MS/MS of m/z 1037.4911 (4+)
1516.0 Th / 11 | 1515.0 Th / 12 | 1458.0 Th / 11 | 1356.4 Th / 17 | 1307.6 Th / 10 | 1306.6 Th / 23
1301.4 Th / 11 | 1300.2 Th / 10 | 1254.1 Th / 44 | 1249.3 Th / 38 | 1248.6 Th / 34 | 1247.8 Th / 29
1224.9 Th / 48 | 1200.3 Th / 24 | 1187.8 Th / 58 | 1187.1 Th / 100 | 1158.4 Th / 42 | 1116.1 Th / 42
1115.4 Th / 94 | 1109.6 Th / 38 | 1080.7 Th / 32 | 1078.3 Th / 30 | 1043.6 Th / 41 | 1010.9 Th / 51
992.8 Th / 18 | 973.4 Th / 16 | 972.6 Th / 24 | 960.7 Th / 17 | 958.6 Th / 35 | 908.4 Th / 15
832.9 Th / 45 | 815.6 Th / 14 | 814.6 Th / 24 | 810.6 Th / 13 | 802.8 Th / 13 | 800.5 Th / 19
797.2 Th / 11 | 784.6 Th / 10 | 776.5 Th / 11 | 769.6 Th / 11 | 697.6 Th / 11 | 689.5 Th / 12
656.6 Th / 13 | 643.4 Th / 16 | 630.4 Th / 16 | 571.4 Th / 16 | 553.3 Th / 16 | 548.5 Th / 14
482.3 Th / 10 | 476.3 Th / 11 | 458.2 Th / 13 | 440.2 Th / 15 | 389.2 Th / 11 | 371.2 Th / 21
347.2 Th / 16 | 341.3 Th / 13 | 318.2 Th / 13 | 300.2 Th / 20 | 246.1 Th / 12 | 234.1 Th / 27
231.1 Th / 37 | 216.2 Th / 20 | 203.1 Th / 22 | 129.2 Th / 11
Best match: TESASLSQSQVNGFFASHLGDQTWQESQHGSPSPSVISK at M+1
Match probability: 0.60
Close rivals: TESASLSQSQVNGFFASHLGDQTWQESQ(deam)HGSPSPSVISK (0.15); TESASLSQSQVN(deam)GFFASHLGDQTWQESQHGSPSPSVISK (0.05)
Measured neutral mass: 4145.935 Da (M+1 peak)
Ions assigned (best match):
- y2+, 234.1
- y3+, 347.2
- y6+, 630.4
- y8+, 814.6
- y10+, 958.6
- y11++, 548.5
- y15++, 784.6
- y20++, 1078.3
- y27++, 1458.0
- y28++, 1515.0
- y29+++, 1043.6
- y31+++, 1115.4
- b2+, 231.1
- b3+, 318.2
- b4+, 389.2
- b5+, 476.3
- y1-H2O+, 129.2
- y2-H2O+, 216.2
- b3-H2O+, 300.2
- b4-H2O+, 371.2
- b5-H2O+, 458.2
- b6-H2O+, 571.4
- a2+, 203.1
- a8+, 776.5
- y8+ M+1, 815.6

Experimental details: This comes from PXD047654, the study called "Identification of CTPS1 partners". Sampled organism(s): Homo sapiens. Recorded for this sample: strain: HEK293T; material: cells; extract: GFP-Trap immunoprecipitate, on-bead tryptic digest. Enzyme: trypsin. Measured on Orbitrap Fusion (HCD). MS2 resolution: low (0.5 m/z tolerance).